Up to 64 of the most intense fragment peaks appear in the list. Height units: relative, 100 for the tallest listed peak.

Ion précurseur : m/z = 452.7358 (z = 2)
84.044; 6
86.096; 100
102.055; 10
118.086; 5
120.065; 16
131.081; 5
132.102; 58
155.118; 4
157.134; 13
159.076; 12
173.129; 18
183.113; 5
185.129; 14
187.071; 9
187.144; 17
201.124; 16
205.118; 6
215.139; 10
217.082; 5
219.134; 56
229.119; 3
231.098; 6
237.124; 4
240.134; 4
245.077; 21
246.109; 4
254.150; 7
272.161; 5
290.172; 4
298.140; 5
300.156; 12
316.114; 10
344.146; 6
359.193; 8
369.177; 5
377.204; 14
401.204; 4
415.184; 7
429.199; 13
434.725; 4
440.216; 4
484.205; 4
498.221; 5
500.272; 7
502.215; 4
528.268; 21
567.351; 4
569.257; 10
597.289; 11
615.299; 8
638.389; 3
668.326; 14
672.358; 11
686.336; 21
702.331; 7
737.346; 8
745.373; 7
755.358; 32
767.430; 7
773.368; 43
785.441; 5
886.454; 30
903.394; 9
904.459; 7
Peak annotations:
132.102 y1
219.134 y2
290.172 y3
377.204 y4
185.129 b2
300.156 b3
429.199 b4
528.268 b5
615.299 b6
686.336 b7
773.368 b8
201.124 y2-H2O
359.193 y4-H2O
702.331 y7-H2O
597.289 b6-H2O
668.326 b7-H2O
755.358 b8-H2O
157.134 a2
272.161 a3
401.204 a4
500.272 a5
745.373 a8
904.459 prec
131.081 internal SA-CO
159.076 internal SA
187.071 internal AD
217.082 internal DE-CO
229.119 internal EV
245.077 internal DE
246.109 internal SAS
316.114 internal ADE
344.146 internal DEV
415.184 internal ADEV
84.044 imm E-H2O
86.096 imm L/I
102.055 imm E
Shortlist:
- LADEVSASL (prob. 98%)
Modified residues: none; Molecular formula: C38H65N9O16; Monoisotopic mass: 903.4549 Da; Matched intensity: 73%; Bonds covered: 7 of 8; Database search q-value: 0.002; Source protein: Microtubule-associated protein tau (MAPT, P10636); Position in protein: 745-753; Species: Homo sapiens; Observed mass: 903.457 Da

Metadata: The sample derives from Homo sapiens. Sample conditions: run type: fraction series; strain: SK-N-MC expressing HLA-A*02:01; material: cells; health: Ewing sarcoma; treatment: untreated; extract: HLA class I peptides (bb7.2 immunoprecipitation); fraction: 7. Prep note: protease digestion skipped. The instrument was Orbitrap Fusion.